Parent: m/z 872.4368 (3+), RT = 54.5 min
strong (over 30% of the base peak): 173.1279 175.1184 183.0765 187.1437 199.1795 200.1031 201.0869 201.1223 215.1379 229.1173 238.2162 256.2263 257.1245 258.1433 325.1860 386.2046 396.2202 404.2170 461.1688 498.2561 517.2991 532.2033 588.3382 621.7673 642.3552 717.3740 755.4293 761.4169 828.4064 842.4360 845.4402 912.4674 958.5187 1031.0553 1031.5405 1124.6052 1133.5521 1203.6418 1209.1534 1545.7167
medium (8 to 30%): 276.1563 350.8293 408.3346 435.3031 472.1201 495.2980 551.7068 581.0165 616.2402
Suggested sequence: TIGAVAEISEEEAEDLLQEAIQEK
Est. probability: 90%
Runners-up: none in contention
Chemical formula: C111H183N27O45; Monoisotopic mass: 2614.2861 Da; Matched intensity: 37%; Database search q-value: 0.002; Measured neutral mass: 2614.289 Da
Fragment assignments: y2 = 276.1563 | y3 = 404.2170 | y4 = 517.2991 | y5 = 588.3382 | y6 = 717.3740 | y7 = 845.4402 | y8 = 958.5187 | b2 = 215.1379 | b7 = 642.3552 | b8 = 755.4293 | y2-H2O = 258.1433 | y3-H2O = 386.2046 | y7-NH3 = 828.4064 | b4-H2O = 325.1860 | b6-H2O = 495.2980 | a2 = 187.1437

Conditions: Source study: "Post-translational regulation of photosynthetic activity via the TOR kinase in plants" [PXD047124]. The origin of the sample is Nicotiana benthamiana. Conditions of this sample: material: leaf; treatment: biotin labelling; time: 30 min; extract: streptavidin enrichment of biotinylated proteins. Proteins were digested with trypsin. Acquisition: HCD on Q Exactive.